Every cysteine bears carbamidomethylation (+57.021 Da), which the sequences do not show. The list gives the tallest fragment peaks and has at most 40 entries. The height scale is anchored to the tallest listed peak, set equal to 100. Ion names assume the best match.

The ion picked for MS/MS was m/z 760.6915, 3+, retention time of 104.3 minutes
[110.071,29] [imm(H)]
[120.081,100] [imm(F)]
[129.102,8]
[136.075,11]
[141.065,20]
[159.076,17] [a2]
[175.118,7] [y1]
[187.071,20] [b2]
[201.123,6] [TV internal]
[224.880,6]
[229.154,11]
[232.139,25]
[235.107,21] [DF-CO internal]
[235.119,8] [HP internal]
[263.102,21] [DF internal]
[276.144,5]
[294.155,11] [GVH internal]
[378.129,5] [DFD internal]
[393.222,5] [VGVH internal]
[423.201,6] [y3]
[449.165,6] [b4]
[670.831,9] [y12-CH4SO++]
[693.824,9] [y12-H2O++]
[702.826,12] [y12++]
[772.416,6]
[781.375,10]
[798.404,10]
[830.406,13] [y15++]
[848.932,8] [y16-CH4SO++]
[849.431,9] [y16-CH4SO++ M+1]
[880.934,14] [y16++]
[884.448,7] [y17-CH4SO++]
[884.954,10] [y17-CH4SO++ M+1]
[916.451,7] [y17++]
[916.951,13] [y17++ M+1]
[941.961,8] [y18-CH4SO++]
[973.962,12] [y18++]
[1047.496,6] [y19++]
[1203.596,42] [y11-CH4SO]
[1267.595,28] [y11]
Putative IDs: {"ADFDATVGVHPTAAEEFVTM[Oxidation]R": "high, 90%"}
Modified residues: oxidation on M20
Precursor neutral mass: 2279.053 Da
Order taken from the database: A1-D2, V7-V9, P11-V18, T19-M20

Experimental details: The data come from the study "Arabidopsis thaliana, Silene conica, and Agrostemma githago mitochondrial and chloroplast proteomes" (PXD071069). Experimental condition: organism: Arabidopsis thaliana; strain: Col-0; material: purified chloroplasts from rosette leaves; time: about 9 weeks after sowing; medium: potting mix, short day (10 h light); extract: PreOmics iST lysis, S-trap tryptic digest. Digestion of the proteins employed trypsin. Tandem mass spectra were obtained on Q Exactive HF by means of HCD fragmentation.